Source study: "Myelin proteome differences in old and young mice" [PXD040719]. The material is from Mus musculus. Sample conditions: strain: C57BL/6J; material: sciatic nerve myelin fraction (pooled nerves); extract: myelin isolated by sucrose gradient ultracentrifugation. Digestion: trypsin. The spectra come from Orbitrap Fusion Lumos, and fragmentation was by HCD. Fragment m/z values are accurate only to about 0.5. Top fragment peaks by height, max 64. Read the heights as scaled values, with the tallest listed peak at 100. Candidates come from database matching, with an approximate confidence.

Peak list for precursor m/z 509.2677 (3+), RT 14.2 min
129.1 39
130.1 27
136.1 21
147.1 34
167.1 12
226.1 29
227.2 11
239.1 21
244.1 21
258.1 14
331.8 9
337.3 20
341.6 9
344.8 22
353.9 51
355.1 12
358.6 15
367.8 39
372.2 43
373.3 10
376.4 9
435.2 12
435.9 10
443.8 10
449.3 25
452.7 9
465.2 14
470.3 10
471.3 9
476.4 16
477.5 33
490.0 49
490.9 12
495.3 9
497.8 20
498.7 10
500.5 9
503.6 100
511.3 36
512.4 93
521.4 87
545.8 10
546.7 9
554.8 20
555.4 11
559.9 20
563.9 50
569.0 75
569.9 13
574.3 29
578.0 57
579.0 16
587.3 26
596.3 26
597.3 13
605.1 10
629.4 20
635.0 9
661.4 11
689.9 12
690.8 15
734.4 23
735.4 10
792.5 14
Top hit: HTRTTHYGSLPQK [confident, 99%]
PTMs: none; Formula: C66H104N22O20; Theoretical neutral mass: 1524.7797 Da; Mass error: +1.0 ppm; Neutral mass: 1524.781 Da; Termini: one end was not made by the enzyme; Order not fixed by the main ion series: H1-T2, R3-T5, P11-Q12
Annotation: 129.1 = y1-H2O | 136.1 = Y immonium | 147.1 = y1 | 239.1 = b2 | 367.8 = b6++ | 372.2 = y3 | 373.3 = y3 iso1 | 449.3 = b7++ | 465.2 = y8++ | 477.5 = b8++ | 503.6 = p-H2O+++ | 512.4 = b9-H2O++ | 521.4 = b9++ | 569.0 = b10-H2O++ | 578.0 = b10++ | 629.4 = y6 | 734.4 = b6 | 735.4 = b6 iso1 | 792.5 = y7